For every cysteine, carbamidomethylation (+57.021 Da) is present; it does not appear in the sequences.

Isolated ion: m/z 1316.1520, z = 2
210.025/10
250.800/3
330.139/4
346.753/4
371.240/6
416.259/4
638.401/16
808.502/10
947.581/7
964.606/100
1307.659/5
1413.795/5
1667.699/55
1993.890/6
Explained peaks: 964.606 [y9], 1667.699 [b16], 638.401 [y6], 947.581 [y9-17], 1993.890 [b19], 371.240 [y3], 1307.659 [p-17(2+)]
Call: ATADQEEGWSPATHADGLRPGLPVR
Conf.: 0.60

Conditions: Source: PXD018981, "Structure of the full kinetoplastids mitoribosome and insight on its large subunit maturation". Organisms in this study: Leishmania tarentolae and Trypanosoma cruzi cruzi. The proteins had been digested by trypsin. Mass spectrometer: Q Exactive. Fragmentation method: HCD.